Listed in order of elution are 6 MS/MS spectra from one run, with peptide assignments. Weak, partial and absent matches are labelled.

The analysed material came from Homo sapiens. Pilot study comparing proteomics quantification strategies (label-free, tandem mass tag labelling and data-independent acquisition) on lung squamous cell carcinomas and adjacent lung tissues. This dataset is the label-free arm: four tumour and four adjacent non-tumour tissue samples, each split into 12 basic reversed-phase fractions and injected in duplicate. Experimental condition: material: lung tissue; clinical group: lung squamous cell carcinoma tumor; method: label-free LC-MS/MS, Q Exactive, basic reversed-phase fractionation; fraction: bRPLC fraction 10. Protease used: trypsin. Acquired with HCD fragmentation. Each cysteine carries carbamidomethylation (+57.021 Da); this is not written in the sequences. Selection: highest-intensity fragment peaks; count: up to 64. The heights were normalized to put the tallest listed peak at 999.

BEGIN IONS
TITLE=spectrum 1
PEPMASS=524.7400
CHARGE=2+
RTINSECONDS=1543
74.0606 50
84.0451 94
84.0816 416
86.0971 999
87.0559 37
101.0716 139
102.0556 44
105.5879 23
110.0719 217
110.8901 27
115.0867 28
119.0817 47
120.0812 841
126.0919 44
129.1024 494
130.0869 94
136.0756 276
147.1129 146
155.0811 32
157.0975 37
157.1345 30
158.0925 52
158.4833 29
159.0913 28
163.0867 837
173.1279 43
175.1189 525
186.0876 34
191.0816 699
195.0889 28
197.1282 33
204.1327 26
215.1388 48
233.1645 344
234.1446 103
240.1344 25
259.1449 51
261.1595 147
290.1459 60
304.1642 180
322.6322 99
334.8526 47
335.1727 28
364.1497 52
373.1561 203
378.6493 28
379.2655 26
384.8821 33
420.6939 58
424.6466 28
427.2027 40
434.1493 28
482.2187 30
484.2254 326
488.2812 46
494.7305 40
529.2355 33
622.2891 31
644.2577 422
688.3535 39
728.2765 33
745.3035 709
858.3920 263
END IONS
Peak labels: 175.12 y1 +R, 290.15 y2 +D, 427.20 y3 +H, 484.23 y4 +G, 644.26 y5 +C, 322.63 y5(2+), 745.30 y6 +T, 373.16 y6(2+), 858.39 y7 +L, 191.08 b1 +[+43.0058]-F, 304.16 b2 +L, 158.09 y1-NH3, 728.28 y6-NH3, 364.15 y6-H2O(2+), 420.69 y7-H2O(2+), 163.09 a1, 195.09 GH internal, 197.13 LT-H2O internal, 215.14 LT internal, 74.06 immonium T, 86.10 immonium L/I, 110.07 immonium H, 120.08 immonium F
Plausible peptides: {"[+43.0058]-FLTCGHDR": "good"}
Calculated mass: 1047.4556 Da | Explained intensity: 67% | Bond coverage: 7 of 7 | Protein's organism: Homo sapiens | Neutral mass: 1047.465 Da

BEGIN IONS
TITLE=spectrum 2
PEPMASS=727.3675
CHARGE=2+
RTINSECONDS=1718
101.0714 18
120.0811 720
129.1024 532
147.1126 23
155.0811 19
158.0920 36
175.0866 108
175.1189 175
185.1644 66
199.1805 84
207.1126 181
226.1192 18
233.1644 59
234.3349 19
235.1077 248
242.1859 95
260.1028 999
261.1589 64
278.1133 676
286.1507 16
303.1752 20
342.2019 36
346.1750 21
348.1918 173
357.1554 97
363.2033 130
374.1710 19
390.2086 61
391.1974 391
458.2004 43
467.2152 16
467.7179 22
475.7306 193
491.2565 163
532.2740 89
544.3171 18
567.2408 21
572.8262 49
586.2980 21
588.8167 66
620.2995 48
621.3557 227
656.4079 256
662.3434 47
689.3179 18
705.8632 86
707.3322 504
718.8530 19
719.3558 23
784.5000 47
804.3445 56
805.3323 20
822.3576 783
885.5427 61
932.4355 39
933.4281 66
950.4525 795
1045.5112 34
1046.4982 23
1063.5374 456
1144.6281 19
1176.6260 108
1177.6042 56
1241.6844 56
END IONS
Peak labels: 175.12 y1 +R, 303.18 y2 +Q, 390.21 y3 +S, 491.26 y4 +T, 620.30 y5 +E, 707.33 y6 +S, 822.36 y7 +D, 950.45 y8 +K, 475.73 y8(2+), 1063.54 y9 +L, 532.27 y9(2+), 1176.63 y10 +L, 588.82 y10(2+), 662.34 y11(2+) +F, 278.11 b2 +[+43.0058]-SF, 391.20 b3 +L, 158.09 y1-NH3, 286.15 y2-NH3, 689.32 y6-H2O, 804.34 y7-H2O, 805.33 y7-NH3, 932.44 y8-H2O, 933.43 y8-NH3, 467.22 y8-NH3(2+), 260.10 b2-H2O, 363.20 a3, 718.85 precursor-NH3(2+), 233.16 FL-CO internal, 242.19 LK internal, 261.16 FL internal, 101.07 immonium Q, 120.08 immonium F, 719.36 precursor-NH3(2+) 13C
Plausible peptides: {"[+43.0058]-SFLLKDSETSQR": "firm"}
Calculated mass: 1452.7209 Da | Explained intensity: 72% | Bond coverage: 11 of 11 | Protein's organism: Homo sapiens | Neutral mass: 1452.720 Da

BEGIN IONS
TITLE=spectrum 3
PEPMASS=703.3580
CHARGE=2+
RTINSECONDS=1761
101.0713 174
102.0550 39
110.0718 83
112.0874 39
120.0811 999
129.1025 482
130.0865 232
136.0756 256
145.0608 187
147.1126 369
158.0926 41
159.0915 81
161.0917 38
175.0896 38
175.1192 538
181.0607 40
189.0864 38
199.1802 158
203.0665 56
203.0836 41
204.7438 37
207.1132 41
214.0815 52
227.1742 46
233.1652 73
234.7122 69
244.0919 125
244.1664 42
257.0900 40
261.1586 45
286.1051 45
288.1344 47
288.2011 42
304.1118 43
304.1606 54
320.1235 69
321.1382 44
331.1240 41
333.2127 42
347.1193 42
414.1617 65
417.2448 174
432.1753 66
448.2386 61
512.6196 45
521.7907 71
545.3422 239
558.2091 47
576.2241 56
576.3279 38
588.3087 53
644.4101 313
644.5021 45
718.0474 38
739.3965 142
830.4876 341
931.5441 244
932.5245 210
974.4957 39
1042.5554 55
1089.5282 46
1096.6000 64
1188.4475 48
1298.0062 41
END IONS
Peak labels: 175.12 y1 +R, 304.16 y2 +E, 417.24 y3 +L, 545.34 y4 +K, 644.41 y5 +V, 830.49 y6 +W, 931.54 y7 +T, 145.06 b1 +[+43.0058]-T, 347.12 b3 +SD, 576.22 b5 +QT, 158.09 y1-NH3, 1042.56 y8-NH3, 521.79 y8-NH3(2+), 214.08 b2-H2O, 558.21 b5-H2O, 331.12 SDQ internal, 432.18 SDQT internal, 101.07 immonium Q, 102.06 immonium E, 112.09 immonium R-NH3, 159.09 immonium W
Plausible peptides: {"[+43.0058]-TSDQTWVKLER": "firm"}
Calculated mass: 1404.6997 Da | Explained intensity: 39% | Bond coverage: 9 of 10 | Protein's organism: Homo sapiens | Neutral mass: 1404.701 Da

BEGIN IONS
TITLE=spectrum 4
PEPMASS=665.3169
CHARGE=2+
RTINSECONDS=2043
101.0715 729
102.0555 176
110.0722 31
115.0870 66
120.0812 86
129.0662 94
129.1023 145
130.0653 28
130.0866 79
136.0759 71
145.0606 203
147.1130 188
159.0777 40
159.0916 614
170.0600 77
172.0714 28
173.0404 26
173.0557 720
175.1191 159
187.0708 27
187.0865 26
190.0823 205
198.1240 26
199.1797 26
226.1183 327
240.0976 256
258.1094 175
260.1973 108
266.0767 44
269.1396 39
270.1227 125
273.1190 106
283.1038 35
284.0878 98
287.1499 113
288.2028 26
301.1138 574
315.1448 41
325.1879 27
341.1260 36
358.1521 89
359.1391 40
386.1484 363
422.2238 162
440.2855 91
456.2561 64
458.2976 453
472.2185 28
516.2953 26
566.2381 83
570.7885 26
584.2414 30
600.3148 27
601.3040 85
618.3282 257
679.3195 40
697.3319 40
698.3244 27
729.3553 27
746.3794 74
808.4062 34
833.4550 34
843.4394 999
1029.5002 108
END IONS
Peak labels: 147.11 y1 +K, 260.20 y2 +I, 458.30 y4 +PT, 618.33 y5 +C, 746.38 y6 +Q, 843.44 y7 +P, 422.22 y7(2+), 173.06 b1 +[+43.0058]-E, 301.11 b2 +Q, 584.24 b4 +WP, 129.10 y1-H2O, 130.09 y1-NH3, 440.29 y4-H2O, 600.31 y5-H2O, 601.30 y5-NH3, 729.36 y6-NH3, 283.10 b2-H2O, 284.09 b2-NH3, 566.24 b4-H2O, 145.06 a1, 273.12 a2, 198.12 PQ-CO internal, 226.12 PQ internal, 287.15 QW-CO internal, 315.14 QW internal, 341.13 CPT-H2O internal, 359.14 CPT internal, 386.15 PQC internal, 697.33 PQCPTI internal, 101.07 immonium Q, 102.06 immonium E, 159.09 immonium W
Plausible peptides: {"[+43.0058]-EQWPQCPTIK": "firm"}
Calculated mass: 1328.6183 Da | Explained intensity: 77% | Bond coverage: 8 of 9 | Protein's organism: Homo sapiens | Neutral mass: 1328.619 Da

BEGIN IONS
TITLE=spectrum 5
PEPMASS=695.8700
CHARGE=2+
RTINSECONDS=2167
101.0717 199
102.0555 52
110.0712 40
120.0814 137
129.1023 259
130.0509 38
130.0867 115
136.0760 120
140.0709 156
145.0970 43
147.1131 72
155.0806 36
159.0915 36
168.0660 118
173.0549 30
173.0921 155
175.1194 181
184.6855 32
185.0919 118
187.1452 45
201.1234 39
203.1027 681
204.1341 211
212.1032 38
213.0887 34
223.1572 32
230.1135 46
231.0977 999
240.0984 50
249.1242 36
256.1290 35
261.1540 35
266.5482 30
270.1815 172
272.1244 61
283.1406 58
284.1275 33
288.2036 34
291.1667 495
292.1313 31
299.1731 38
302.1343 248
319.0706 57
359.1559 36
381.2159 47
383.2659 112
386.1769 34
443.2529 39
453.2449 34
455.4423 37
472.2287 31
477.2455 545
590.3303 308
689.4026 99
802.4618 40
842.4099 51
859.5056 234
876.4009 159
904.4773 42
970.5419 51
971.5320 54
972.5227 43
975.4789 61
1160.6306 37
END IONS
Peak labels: 147.11 y1 +K, 204.13 y2 +G, 291.17 y3 +S, 477.25 y4 +W, 590.33 y5 +L, 689.40 y6 +V, 859.51 y8 +GL, 1160.63 y11 +ATQ[+0.9840], 231.10 b2 +TE, 302.13 b3 +A, 129.10 y1-H2O, 130.09 y1-NH3, 970.54 y9-H2O, 213.09 b2-H2O, 284.13 b3-H2O, 203.10 a2, 145.10 AT-CO internal, 155.08 AT-H2O internal, 173.09 AT internal, 270.18 GLV internal, 359.16 ATQ[+0.9840]G internal, 383.27 GLVL internal, 102.06 immonium E, 159.09 immonium W
Plausible peptides: {"TEATQ[+0.9840]GLVLWSGK": "tentative", "TEATQGLVLWSGK selected as M+1": "speculative"}
The extra dalton could be deamidation or an isotope peak.
Protein's organism: Homo sapiens | Neutral mass: 1389.725 Da

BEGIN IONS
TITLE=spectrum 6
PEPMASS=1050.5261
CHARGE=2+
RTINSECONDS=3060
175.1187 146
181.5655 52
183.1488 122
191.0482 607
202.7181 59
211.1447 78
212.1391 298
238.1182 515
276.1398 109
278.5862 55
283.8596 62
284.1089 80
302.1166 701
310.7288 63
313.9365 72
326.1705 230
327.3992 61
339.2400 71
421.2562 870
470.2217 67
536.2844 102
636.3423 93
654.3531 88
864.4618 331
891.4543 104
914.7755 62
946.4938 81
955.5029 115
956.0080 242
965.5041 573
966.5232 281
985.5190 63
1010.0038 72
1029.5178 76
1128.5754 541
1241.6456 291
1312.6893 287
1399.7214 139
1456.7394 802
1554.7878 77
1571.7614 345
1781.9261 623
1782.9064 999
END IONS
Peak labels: 175.12 y1 +R, 421.26 y3 +FV, 536.28 y4 +D, 864.46 y8, 965.50 y9 +T, 1128.58 y10 +Y, 1241.65 y11 +L, 1312.69 y12 +A, 1399.72 y13 +S, 1456.74 y14 +G, 1571.76 y15 +D, 1781.93 y17 +PL, 891.45 y17(2+), 955.50 y18(2+) +K, 191.05 b1 +[+43.0058]-M[+15.9949], 946.49 y18-H2O(2+), 302.12 b2-NH3, 183.15 PL-CO internal, 211.14 PL internal, 326.17 PLD internal, 339.24 KPL internal, 470.22 PLDGS internal, 956.01 y18(2+) 13C
Plausible peptides: {"[+43.0058]-M[+15.9949]KPLDGSALYTGSALDFVR": "firm"}
Calculated mass: 2099.0357 Da | Explained intensity: 70% | Bond coverage: 13 of 18 | Protein's organism: Homo sapiens | Neutral mass: 2099.038 Da